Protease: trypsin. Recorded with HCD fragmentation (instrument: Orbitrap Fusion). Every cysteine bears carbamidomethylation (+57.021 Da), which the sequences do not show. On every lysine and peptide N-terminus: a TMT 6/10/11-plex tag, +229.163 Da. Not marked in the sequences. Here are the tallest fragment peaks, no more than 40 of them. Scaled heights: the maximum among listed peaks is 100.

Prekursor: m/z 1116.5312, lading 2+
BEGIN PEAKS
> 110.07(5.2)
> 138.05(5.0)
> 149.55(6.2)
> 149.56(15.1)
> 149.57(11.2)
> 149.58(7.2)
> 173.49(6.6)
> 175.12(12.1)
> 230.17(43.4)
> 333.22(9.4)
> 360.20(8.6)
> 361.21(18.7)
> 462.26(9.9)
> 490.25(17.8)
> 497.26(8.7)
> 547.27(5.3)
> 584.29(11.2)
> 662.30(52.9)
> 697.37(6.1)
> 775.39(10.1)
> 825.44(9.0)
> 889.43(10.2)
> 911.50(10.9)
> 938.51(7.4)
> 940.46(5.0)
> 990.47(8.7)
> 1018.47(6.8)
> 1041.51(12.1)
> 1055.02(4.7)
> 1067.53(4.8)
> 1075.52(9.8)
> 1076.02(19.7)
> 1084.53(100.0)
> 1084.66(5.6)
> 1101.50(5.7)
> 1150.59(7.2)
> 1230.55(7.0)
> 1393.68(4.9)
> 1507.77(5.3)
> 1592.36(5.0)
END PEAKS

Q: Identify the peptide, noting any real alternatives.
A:
1. MEGDLNEM[Oxidation]EIQLSHANR [very strong]

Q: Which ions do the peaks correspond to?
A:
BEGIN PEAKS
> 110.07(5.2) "imm H"
> 138.05(5.0) "?"
> 149.55(6.2) "?"
> 149.56(15.1) "?"
> 149.57(11.2) "?"
> 149.58(7.2) "?"
> 173.49(6.6) "?"
> 175.12(12.1) "y1"
> 230.17(43.4) "whole tag"
> 333.22(9.4) "a1"
> 360.20(8.6) "y3"
> 361.21(18.7) "b1"
> 462.26(9.9) "a2"
> 490.25(17.8) "b2"
> 497.26(8.7) "y4"
> 547.27(5.3) "b3"
> 584.29(11.2) "y5"
> 662.30(52.9) "b4"
> 697.37(6.1) "y6"
> 775.39(10.1) "b5"
> 825.44(9.0) "y7"
> 889.43(10.2) "b6"
> 911.50(10.9) "?"
> 938.51(7.4) "y8"
> 940.46(5.0) "?"
> 990.47(8.7) "a7"
> 1018.47(6.8) "b7"
> 1041.51(12.1) "?"
> 1055.02(4.7) "?"
> 1067.53(4.8) "?"
> 1075.52(9.8) "?"
> 1076.02(19.7) "?"
> 1084.53(100.0) "prec-CH4SO(2+)"
> 1084.66(5.6) "?"
> 1101.50(5.7) "b8-CH4SO"
> 1150.59(7.2) "y10-CH4SO"
> 1230.55(7.0) "b9-CH4SO"
> 1393.68(4.9) "y12-CH4SO"
> 1507.77(5.3) "?"
> 1592.36(5.0) "?"
END PEAKS

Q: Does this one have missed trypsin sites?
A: Count: 0.

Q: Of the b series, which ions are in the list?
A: b1, b2, b3, b4, b5, b6 and b7.